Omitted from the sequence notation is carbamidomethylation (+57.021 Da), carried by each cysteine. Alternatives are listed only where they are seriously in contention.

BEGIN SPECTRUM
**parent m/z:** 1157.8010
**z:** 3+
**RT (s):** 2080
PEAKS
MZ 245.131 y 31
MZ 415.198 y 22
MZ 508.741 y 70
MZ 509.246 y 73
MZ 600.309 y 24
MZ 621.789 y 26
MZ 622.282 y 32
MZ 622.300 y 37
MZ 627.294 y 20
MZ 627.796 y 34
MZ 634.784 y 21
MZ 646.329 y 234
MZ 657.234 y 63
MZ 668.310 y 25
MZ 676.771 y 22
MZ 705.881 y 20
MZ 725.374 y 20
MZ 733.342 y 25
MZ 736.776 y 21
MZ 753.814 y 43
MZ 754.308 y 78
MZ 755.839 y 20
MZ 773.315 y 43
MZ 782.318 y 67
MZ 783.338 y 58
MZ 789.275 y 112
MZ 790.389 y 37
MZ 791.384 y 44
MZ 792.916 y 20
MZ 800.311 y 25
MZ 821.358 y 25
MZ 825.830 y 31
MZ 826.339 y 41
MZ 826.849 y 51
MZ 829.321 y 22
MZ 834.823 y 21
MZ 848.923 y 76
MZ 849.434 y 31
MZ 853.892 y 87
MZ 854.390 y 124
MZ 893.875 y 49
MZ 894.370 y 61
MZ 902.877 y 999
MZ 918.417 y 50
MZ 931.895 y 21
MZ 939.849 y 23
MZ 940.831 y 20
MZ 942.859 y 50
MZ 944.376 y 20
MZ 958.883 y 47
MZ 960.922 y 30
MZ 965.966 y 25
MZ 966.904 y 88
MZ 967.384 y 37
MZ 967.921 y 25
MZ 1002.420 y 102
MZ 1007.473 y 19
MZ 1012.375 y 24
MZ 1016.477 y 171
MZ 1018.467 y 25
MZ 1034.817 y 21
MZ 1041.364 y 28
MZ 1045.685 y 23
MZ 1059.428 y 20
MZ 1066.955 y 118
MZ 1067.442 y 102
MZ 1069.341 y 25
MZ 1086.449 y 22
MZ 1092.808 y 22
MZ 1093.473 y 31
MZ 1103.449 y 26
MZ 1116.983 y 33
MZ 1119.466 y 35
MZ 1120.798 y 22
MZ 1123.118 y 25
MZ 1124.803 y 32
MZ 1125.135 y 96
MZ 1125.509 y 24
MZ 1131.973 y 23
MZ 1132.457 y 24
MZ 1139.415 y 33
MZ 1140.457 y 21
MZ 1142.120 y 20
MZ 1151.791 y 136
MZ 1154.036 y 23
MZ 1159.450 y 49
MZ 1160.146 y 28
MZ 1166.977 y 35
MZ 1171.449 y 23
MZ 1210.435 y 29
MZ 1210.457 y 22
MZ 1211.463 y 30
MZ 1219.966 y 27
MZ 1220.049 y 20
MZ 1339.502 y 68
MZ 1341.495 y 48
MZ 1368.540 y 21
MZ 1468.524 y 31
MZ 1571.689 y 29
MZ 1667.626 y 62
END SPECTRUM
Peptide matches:
  LEEGVAS(+79.97)DEEAEEAQPGSGPS(+79.97)PEPEGSPPAHPQ 90%
PTMs: phosphorylation on S7 and phosphorylation on S21
Precursor mass error: +2.9 ppm
Explained intensity: 57%
Organism: Homo sapiens
Neutral mass: 3470.381 Da
Order taken from the database: L1-E10, P16-G17, P20-S21, P22-E23, P24-E25, G26-S27, P28-Q33
Annotation: y6 646.329, y8 790.389, y10 1016.477, y10(2+) 508.741, y12(2+) 621.789, y14(2+) 753.814, y15(2+) 782.318, y16(2+) 825.830, y18(2+) 902.877, y19(2+) 966.904, y20(2+) 1002.420, y21(2+) 1066.955, y23(2+) 1166.977, b10 1139.415, b11 1210.457, b12 1339.502, b13 1468.524, b15 1667.626, y15-H3PO4(2+) 733.342, y15-H2O(2+) 773.315, y18-H3PO4(2+) 853.892, y18-H2O(2+) 893.875, y18-NH3(2+) 894.370, b8-H3PO4 783.338, p-H3PO4(3+) 1125.135, p-H2O(3+) 1151.791, y10(2+) iso1 509.246, y18-H3PO4(2+) iso1 854.390, b11 iso1 1211.463

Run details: Taxon: Homo sapiens. Protein cleavage by trypsin. Spectra were acquired on autoflex.